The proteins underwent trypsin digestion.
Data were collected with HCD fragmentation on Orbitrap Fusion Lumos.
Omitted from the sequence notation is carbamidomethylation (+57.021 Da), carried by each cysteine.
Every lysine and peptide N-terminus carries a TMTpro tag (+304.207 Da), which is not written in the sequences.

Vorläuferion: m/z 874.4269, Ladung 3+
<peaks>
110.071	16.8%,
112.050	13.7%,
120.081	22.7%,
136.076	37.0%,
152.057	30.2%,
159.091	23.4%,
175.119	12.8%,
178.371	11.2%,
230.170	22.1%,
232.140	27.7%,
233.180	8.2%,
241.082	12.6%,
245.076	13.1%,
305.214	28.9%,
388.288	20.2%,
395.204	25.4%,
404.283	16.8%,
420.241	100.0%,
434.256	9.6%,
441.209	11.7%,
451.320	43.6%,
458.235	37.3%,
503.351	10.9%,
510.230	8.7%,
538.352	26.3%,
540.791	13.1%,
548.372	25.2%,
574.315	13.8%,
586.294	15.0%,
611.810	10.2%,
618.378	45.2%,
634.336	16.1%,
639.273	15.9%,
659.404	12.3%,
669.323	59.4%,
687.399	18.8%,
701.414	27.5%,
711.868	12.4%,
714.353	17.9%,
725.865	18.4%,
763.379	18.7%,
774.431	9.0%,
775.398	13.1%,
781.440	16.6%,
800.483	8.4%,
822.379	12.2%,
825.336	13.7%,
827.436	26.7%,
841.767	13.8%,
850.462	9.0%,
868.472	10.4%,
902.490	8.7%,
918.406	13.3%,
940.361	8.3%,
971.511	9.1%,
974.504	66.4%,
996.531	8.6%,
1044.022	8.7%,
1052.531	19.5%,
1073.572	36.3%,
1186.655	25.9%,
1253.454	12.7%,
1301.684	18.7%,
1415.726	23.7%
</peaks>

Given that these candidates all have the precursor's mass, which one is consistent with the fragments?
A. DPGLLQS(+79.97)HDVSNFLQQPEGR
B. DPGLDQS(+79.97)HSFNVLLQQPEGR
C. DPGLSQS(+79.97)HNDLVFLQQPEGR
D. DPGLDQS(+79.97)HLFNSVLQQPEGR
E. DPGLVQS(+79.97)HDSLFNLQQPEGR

C.

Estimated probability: 99%
Labelled peaks: y1 at 175.12; y2 at 232.14; y4 at 458.24; y5 at 586.29; y6 at 714.35; y7 at 827.44; y8 at 974.50; y9 at 1073.57; y10 at 1186.66; y11 at 1301.68; y12 at 1415.73; b1 at 420.24; b3 at 574.32; b4 at 687.40; b5 at 774.43; b6 at 902.49; y4-NH3 at 441.21; y19-H3PO4^2+ at 1052.53; b7-H3PO4 at 971.51; b9-H3PO4^2+ at 611.81; b10-H3PO4^2+ at 669.32; b11-H3PO4^2+ at 725.87; b12-H3PO4^2+ at 775.40; a4 at 659.40; parent-H3PO4^3+ at 841.77; imm(H) at 110.07; imm(F) at 120.08; tag ion at 305.21